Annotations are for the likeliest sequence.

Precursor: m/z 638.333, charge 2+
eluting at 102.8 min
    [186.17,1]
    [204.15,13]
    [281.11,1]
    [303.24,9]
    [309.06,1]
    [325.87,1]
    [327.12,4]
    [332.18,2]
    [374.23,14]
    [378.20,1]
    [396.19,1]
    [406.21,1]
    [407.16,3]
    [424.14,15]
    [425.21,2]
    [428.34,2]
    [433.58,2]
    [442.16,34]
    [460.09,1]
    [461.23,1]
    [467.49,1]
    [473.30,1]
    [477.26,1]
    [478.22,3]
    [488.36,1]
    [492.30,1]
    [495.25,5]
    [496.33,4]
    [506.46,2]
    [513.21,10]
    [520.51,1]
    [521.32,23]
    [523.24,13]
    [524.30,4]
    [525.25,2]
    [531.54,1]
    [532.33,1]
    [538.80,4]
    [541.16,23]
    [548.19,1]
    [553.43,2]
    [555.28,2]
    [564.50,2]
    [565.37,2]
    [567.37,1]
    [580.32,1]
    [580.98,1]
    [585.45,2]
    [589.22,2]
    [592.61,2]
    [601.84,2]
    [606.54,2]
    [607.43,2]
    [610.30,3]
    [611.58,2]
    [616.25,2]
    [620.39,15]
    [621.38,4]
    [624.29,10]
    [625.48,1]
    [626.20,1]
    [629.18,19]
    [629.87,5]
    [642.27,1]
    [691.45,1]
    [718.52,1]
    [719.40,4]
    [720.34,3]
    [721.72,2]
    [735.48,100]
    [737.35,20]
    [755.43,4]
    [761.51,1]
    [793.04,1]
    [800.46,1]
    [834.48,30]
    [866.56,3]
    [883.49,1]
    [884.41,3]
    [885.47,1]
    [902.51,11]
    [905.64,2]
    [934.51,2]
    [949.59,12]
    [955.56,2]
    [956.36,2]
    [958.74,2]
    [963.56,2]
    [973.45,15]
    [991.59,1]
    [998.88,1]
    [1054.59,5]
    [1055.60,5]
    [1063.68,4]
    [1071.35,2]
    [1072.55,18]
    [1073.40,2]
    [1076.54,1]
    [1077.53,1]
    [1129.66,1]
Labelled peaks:
y2 +GK	204.15
y3 +V	303.24
y4 +A	374.23
y5 +F	521.32
y7 +TL	735.48
y8 +V	834.48
y9 +D	949.59
y10 +N	1063.68
b3 +[Delta:H(2)C(2)]-EGN	327.12
b4 +D	442.16
b5 +V	541.16
b7 +TL	755.43
b8 +F	902.51
b9 +A	973.45
b10 +V	1072.55
b4-18	424.14
b5-18	523.24
b6-18	624.29
b7-18	737.35
b8-18	884.41
b9-18	955.56
b10-18	1054.59
a5	513.21
precursor-18^2+	629.18
b6-18 isotope	625.48
b10 isotope	1073.40
Interpretation: [Delta:H(2)C(2)]-EGNDVTLFAVGK
Certainty: 75%

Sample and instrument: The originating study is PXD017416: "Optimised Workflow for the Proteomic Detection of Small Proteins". Sample source (organism): Bacillus subtilis subsp. subtilis str. 168. Sample details: strain: 168 trp+; material: cells; extract: trypsin digest; method: LTQ Orbitrap Elite, CID. Proteins were proteolysed with trypsin. MS/MS fragmentation: CID. MS2 resolution: low (0.5 m/z tolerance).